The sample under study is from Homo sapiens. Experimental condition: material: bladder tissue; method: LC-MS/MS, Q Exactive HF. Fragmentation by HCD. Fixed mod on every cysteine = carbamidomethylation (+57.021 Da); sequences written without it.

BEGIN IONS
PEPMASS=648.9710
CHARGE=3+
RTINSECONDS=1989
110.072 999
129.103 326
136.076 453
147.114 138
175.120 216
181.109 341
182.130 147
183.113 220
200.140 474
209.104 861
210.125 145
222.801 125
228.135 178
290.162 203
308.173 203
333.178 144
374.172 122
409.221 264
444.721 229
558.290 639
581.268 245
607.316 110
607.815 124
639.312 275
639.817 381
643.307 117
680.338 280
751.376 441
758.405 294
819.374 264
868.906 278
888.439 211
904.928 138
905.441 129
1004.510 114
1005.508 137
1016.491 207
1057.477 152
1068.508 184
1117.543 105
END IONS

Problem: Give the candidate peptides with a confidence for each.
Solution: HAVSTACTTGAHAVGDSFR (confident)

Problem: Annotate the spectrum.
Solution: 110.07 -> H immonium, 175.12 -> y1, 181.11 -> a2, 209.10 -> b2, 228.14 -> int. AVG, 290.16 -> b3-H2O, 308.17 -> b3, 409.22 -> y3, 444.72 -> y8++, 581.27 -> y5, 680.34 -> y6, 751.38 -> y7, 819.37 -> y16++, 868.91 -> y17++, 888.44 -> y8, 1016.49 -> y10, 1057.48 -> b11, 1117.54 -> y11

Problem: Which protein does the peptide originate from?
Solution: 3-oxoacyl-[acyl-carrier-protein] synthase, mitochondrial (OXSM, Q9NWU1), residues 203 to 221.

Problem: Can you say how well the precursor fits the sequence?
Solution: Expected m/z 648.9709; deviation +0.2 ppm.